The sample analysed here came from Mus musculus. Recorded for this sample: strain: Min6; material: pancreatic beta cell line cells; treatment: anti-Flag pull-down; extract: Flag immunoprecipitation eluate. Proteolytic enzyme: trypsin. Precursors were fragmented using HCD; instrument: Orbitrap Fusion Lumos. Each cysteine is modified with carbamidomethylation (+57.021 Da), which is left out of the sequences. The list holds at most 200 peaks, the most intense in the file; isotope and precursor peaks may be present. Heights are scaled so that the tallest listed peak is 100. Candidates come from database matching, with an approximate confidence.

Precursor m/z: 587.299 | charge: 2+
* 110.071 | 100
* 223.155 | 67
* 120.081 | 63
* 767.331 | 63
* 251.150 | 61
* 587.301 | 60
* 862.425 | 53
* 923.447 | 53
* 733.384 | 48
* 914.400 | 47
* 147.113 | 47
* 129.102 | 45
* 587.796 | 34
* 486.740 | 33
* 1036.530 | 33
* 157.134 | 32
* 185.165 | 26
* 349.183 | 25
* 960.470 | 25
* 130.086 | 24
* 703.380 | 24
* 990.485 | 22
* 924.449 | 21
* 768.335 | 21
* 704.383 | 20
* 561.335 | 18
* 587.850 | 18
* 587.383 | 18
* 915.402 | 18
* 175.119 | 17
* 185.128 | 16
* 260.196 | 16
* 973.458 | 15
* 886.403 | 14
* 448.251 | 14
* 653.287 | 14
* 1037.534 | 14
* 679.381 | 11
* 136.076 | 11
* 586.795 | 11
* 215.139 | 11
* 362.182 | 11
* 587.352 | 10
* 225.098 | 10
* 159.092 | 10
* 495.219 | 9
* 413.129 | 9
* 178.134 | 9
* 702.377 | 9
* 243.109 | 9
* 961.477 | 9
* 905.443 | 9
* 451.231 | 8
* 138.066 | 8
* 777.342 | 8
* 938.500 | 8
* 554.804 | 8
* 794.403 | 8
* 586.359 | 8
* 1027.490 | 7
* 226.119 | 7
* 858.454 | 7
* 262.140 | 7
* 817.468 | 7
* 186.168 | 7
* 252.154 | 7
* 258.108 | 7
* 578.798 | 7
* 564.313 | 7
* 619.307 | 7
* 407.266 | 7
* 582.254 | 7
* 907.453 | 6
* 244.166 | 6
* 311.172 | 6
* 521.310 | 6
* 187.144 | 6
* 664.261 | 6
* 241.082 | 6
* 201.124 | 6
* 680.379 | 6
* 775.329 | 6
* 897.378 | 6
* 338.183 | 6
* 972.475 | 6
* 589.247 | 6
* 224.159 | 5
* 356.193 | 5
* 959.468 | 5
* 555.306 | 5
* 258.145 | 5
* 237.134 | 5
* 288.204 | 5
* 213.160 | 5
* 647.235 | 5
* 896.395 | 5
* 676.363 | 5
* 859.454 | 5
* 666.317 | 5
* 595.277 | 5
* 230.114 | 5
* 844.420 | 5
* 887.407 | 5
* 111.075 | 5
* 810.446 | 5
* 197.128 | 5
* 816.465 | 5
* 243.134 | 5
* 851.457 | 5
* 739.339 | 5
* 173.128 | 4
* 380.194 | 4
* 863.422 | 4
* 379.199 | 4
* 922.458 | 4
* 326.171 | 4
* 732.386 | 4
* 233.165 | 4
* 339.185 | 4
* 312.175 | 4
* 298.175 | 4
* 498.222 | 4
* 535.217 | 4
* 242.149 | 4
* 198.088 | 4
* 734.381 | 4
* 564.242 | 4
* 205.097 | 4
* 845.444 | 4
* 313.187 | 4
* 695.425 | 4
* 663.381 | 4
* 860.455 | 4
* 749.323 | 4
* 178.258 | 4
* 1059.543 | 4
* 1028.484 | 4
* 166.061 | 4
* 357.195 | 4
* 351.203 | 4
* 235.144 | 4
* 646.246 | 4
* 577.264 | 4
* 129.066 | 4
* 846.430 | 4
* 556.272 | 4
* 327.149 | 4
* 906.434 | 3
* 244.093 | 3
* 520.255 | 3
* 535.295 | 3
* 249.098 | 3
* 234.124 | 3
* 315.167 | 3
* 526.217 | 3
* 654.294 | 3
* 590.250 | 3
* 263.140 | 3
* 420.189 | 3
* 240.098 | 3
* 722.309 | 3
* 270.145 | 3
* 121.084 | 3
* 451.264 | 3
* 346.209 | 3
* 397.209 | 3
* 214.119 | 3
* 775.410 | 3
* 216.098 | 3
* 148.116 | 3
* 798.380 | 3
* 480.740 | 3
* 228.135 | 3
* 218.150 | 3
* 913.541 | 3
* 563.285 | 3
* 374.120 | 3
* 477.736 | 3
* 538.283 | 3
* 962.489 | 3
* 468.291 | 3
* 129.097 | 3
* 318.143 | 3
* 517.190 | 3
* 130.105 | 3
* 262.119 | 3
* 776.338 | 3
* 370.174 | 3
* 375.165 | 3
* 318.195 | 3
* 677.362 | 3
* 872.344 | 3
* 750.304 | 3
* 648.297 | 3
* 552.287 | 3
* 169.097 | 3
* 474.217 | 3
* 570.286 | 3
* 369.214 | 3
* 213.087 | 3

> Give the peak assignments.
y1 147.113 | y2 260.196 | y3 407.266 | y4 521.310 | y6 679.381 | y7 794.403 | y8 923.447 | y9 1036.530 | b2 251.150 | b3 380.194 | b4 495.219 | b5 582.254 | b6 653.287 | b6(2+) 327.149 | b7 767.331 | b8 914.400 | b9 1027.490 | y1-H2O 129.102 | y1-NH3 130.086 | y8-H2O 905.443 | b3-H2O 362.182 | b5-H2O 564.242 | b6-H2O(2+) 318.143 | b7-H2O 749.323 | b7-NH3 750.304 | b7-H2O(2+) 375.165 | b8-H2O 896.395 | b8-NH3 897.378 | a2 223.155 | a7 739.339 | a8 886.403 | parent(2+) 587.301 | internal LE-CO 215.139 | internal NF-CO 234.124 | internal LE 243.134 | internal NF 262.119 | internal SANF 420.189 | H immonium 110.071 | F immonium 120.081 | H immonium isotope 111.075 | F immonium isotope 121.084 | y1-H2O isotope 130.105 | y1 isotope 148.116 | a2 isotope 224.159 | b2 isotope 252.154 | b6 isotope 654.294 | y6 isotope 680.379 | b7 isotope 768.335 | a8 isotope 887.407 | b8 isotope 915.402 | y8 isotope 924.449 | y9 isotope 1037.534

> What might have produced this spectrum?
{"HLEDSANFIK": "99%"}